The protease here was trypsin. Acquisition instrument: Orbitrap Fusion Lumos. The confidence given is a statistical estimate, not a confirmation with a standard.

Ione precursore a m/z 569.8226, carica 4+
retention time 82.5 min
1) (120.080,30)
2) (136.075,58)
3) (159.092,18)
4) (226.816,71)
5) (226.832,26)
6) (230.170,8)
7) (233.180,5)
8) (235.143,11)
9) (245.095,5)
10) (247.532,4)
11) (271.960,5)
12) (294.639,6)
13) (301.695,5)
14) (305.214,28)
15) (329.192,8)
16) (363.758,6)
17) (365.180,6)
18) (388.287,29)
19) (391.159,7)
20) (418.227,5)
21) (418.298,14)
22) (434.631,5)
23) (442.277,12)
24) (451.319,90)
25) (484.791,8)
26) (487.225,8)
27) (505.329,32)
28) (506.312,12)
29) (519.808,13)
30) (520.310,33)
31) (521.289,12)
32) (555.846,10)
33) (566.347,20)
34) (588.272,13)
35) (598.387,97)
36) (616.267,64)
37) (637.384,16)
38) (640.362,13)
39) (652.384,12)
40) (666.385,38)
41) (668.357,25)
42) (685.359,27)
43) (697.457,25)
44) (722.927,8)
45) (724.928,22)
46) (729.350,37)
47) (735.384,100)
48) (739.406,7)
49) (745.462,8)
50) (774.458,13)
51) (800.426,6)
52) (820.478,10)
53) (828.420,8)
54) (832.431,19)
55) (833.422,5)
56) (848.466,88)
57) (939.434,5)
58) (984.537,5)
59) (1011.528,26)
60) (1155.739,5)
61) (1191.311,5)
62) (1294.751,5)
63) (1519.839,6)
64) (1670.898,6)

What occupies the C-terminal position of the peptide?
It is arginine (R).

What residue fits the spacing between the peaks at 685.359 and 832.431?
Taking the difference yields 147.072, in agreement with phenylalanine (F), residue mass 147.068.

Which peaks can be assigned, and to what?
{"329.192": "y3", "442.277": "y4", "685.359": "y6", "832.431": "y7", "724.928": "y10^2", "774.458": "y11^2", "487.225": "b4", "616.267": "b5", "729.350": "b6", "365.180": "b6^2", "828.420": "b7", "666.385": "b9^2", "722.927": "b10^2", "588.272": "a5", "800.426": "a7", "391.159": "FNE internal", "120.080": "immonium F", "305.214": "cleaved tag"}

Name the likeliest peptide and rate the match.
TRDNEIVAK[TMTpro]LFNELGPR, probability 99%

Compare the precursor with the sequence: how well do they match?
The expected m/z is 569.8225, making the error +0.2 ppm.

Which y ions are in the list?
y3, y4, y6, y7, y10 and y11.

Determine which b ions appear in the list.
b4, b5, b6, b7, b9 and b10.